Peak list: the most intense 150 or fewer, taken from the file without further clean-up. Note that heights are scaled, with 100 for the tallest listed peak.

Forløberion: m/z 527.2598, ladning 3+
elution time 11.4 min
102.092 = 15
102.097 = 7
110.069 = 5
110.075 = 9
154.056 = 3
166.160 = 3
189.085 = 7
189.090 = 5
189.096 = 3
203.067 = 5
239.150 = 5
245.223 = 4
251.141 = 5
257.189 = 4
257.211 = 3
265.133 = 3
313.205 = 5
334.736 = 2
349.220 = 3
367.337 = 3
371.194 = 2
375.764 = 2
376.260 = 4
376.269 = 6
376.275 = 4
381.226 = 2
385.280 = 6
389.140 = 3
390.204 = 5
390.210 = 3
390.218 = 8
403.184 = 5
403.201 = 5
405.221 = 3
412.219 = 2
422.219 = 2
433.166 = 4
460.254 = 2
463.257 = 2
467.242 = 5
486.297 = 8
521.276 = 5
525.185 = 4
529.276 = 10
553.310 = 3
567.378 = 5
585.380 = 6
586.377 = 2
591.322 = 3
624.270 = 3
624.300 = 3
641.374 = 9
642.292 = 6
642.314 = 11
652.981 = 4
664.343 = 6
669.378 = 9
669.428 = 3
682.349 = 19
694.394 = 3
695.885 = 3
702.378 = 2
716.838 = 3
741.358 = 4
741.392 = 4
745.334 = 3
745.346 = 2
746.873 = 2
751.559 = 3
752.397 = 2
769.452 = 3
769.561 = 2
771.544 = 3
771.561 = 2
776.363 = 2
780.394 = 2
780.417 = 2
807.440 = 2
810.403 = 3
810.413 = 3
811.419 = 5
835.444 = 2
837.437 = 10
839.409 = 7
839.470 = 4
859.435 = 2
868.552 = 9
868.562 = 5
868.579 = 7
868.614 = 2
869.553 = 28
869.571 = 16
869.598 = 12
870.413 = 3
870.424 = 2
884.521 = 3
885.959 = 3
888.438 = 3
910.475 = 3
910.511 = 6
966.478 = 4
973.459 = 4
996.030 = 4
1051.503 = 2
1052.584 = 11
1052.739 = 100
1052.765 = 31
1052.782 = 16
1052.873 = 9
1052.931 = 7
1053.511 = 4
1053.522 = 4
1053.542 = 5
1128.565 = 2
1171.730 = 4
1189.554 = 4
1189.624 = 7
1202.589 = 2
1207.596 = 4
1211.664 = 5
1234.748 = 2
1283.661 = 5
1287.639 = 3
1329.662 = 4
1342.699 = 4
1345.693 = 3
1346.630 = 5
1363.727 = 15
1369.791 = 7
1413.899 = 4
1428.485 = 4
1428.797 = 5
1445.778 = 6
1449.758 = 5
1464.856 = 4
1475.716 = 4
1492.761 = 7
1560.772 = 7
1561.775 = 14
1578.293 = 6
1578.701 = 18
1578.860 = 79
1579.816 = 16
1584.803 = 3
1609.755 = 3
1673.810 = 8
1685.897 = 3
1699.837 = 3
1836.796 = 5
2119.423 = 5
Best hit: SEGVRYFVDHNTR (0.90)
Chemical formula: C68H102N22O22; Share of listed intensity explained: 14%; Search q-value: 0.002; Protein match: NEDD4-like E3 ubiquitin-protein ligase WWP2 (WWP2, O00308); Organism: Homo sapiens; Order taken from the database: G3-V4, N11-R13
Fragment assignments: 110.069 -> immonium H; 189.085 -> a2; 265.133 -> b5++; 371.194 -> y6++; 390.204 -> y3; 521.276 -> precursor-H2O+++; 529.276 -> b5; 624.300 -> y5-H2O; 642.292 -> y5; 682.349 -> y11++; 741.358 -> y6; 746.873 -> y12++; 811.419 -> a7; 839.409 -> b7; 870.413 -> y7-H2O; 888.438 -> y7; 1051.503 -> y8; 1053.511 -> b9; 1189.554 -> y9-H2O; 1207.596 -> y9; 1345.693 -> y11-H2O; 1346.630 -> y11-NH3; 1363.727 -> y11; 1475.716 -> y12-NH3; 1492.761 -> y12

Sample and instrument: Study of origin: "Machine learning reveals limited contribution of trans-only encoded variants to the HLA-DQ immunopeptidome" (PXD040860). The sample derives from Homo sapiens. HLA-DQ affinity purification with SPVL3 antibody from cell pellets, acid elution, offline C18 RP-HPLC fractionation at pH 2 (2-min fractions), with iRT peptides added; nanoLC C18 gradient, TripleTOF 5600, positive mode IDA with CID. Recorded for this sample: run type: fraction series; strain: IHW09063; material: HLA-homozygous B lymphoblastoid cells; medium: RPMI with 15% fetal bovine serum and sodium pyruvate; extract: HLA-DQ-bound peptides (SPVL3 antibody affinity eluate); fraction: RP-HPLC fraction 18. A protease was not used on the sample before the peptides were measured. Data were collected on TripleTOF 5600.